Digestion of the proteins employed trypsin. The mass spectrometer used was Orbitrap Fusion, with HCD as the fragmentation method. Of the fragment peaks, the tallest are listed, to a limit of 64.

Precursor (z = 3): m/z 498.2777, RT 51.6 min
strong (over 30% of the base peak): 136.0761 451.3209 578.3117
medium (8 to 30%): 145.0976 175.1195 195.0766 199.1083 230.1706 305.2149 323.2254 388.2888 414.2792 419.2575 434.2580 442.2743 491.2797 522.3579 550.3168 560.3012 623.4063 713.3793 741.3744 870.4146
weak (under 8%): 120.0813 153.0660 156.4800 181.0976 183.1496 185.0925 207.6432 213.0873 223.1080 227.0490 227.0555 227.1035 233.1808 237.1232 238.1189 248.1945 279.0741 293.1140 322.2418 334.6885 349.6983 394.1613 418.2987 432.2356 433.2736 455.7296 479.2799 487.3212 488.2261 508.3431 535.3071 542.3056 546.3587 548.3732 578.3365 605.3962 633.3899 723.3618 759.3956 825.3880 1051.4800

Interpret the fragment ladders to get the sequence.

With a charge of 3+, the precursor at m/z 498.2777 amounts to 1491.811 Da as a neutral molecule.

Stepping through the y ions from the C-terminus, beginning from water plus a proton (19.018):
y1 451.3209: +432.3031 = K(+304.21)
y2 522.3579: +71.0370 = A
y3 623.4063: +101.0484 = T
Remainder from the last y ion to MH+: 869.41 = a gap, left open

Reading the b ions from the N-terminus, with a proton (1.007) as the start:
b1 434.2580: +433.2507 = E with the terminal +304.21
b2 491.2797: +57.0217 = G
b3 578.3117: +87.0320 = S
b4 741.3744: +163.0627 = Y
b5 870.4146: +129.0402 = E
Remainder from the last b ion to MH+ minus water: 604.39 = a gap, left open

Matched to [TMTpro]-EGSYETAK[TMTpro], 1491.807 Da calc.

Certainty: confident, 99%
Fragment assignments: 451.3209 -> y1+ | 522.3579 -> y2+ | 623.4063 -> y3+ | 434.2580 -> b1+ | 491.2797 -> b2+ | 578.3117 -> b3+ | 741.3744 -> b4+ | 870.4146 -> b5+ | 605.3962 -> y3-H2O+ | 560.3012 -> b3-H2O+ | 723.3618 -> b4-H2O+ | 550.3168 -> a3+ | 713.3793 -> a4+ | 293.1140 -> int. YE | 394.1613 -> int. YET | 136.0761 -> immonium Y | 305.2149 -> intact tag